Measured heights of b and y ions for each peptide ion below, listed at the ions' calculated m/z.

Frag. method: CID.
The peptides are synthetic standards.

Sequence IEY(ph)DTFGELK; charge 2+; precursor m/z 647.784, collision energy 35
243.134	16	b2+
260.197	11	y2+
389.239	2	y3+
446.261	18	y4+
486.164	10	b3+
591.242	19	y9++
593.329	12	y5+
601.191	10	b4+
694.377	14	y6+
702.238	3	b5+
809.404	15	y7+
849.307	4	b6+
906.328	2	b7+
1035.371	11	b8+
1052.434	100	y8+
1148.455	5	b9+
1181.476	13	y9+

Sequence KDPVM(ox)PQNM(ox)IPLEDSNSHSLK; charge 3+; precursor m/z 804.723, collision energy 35
294.147	11	b5++
341.182	4	b3+
347.229	4	y3+
440.250	7	b4+
444.215	4	y8++
463.724	4	b8++
508.736	7	y9++
537.241	29	b9++
571.320	7	y5+
587.286	25	b5+
593.783	18	b10++
613.804	64	y11++
642.310	7	b11++
670.346	11	y12++
684.339	7	b6+
685.363	4	y6+
698.852	7	b12++
743.864	4	y13++
763.373	14	b13++
772.395	25	y7+
864.915	7	y15++
887.422	18	y8+
913.441	46	y16++
926.440	4	b8+
986.959	11	y17++
1016.464	18	y9+
1033.469	11	b18++
1073.475	11	b9+
1076.985	4	b19++
1085.019	18	y19++
1129.548	7	y10+
1133.528	14	b20++
1142.533	14	y20++
1186.559	36	b10+
1226.601	100	y11+

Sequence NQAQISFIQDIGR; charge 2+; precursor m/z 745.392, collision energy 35
232.140	9	y2+
243.109	11	b2+
314.146	13	b3+
345.224	8	y3+
424.735	4	y7++
442.204	17	b4+
460.251	16	y4+
555.289	37	b5+
588.310	31	y5+
624.341	7	y11++
642.321	8	b6+
688.370	3	y12++
701.394	26	y6+
789.389	6	b7+
848.462	24	y7+
902.473	14	b8+
935.495	100	y8+
1030.532	8	b9+
1048.579	46	y9+
1145.559	5	b10+
1176.637	25	y10+
1247.674	33	y11+
1258.643	19	b11+
1315.664	3	b12+

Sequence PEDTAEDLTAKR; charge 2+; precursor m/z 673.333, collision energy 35
227.103	22	b2+
303.214	5	y2+
342.130	67	b3+
374.251	17	y3+
416.730	4	y7++
443.177	20	b4+
452.248	5	y8++
475.299	37	y4+
502.772	20	y9++
514.214	17	b5+
560.286	100	y10++
586.278	2	b11++
588.383	98	y5+
624.807	51	y11++
643.257	36	b6+
703.410	77	y6+
758.284	63	b7+
832.452	99	y7+
871.368	9	b8+
903.489	73	y8+
972.416	5	b9+
1004.537	69	y9+
1043.453	6	b10+
1119.564	86	y10+
1171.548	14	b11+
1248.607	9	y11+

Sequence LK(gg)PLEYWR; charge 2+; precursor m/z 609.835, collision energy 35
356.229	22	b2+
524.262	4	y3+
553.293	5	y7++
566.366	1	b4+
653.304	2	y4+
695.409	2	b5+
863.441	100	y6+